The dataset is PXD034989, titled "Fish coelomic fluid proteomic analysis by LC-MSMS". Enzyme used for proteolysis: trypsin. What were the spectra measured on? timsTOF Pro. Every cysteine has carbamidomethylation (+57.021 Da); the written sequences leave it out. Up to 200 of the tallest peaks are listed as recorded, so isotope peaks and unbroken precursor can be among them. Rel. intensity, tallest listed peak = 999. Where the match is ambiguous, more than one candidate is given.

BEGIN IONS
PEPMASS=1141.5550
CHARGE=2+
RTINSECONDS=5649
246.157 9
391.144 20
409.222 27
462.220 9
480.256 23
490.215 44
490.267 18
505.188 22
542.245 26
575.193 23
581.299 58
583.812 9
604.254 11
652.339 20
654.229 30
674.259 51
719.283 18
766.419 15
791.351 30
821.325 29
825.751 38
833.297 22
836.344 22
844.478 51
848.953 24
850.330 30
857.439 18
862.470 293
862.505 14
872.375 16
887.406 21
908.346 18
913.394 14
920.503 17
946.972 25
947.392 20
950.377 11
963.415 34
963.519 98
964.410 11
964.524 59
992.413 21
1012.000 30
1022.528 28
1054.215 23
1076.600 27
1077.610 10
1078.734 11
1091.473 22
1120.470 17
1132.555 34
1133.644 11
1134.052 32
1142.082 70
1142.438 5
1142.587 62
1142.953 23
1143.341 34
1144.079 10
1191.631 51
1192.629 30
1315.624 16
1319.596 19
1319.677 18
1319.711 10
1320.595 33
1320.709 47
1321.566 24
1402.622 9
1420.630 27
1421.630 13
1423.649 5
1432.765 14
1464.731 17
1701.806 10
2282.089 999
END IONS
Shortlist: {"VCMVNDMLQDLTPLATAYAR": "secure"}
Modifications: only the fixed ones
Formula: C97H160N26O31S3
Backbone bonds with an ion: 16 of 19
Observed mass: 2281.095 Da
Order taken from the database: V1-C2, P13-L14, A19-R20
Peak annotations: precursor (2282.089), y8 (862.470), y9 (963.519), y9 M+1 (964.524), y5 (581.299), y11 (1191.631), y8-H2O (844.478), b4 (490.215), b8 (963.415), precursor-H2O++ (1132.555), y11 M+1 (1192.629), b7 (850.330), y18++ (1012.000), y3 (409.222), y10 (1076.600), b12 (1420.630), y4 (480.256), internal-CMVN (505.188), b7-NH3 (833.297), b9 (1091.473), y6 (652.339), b3 (391.144), b11 (1319.596), b6 (719.283), y12 (1319.677), y13 (1432.765), b12 M+1 (1421.630), b5 (604.254), b15 (1701.806), y10 M+1 (1077.610), y2 (246.157), a4 (462.220), b12-H2O (1402.622)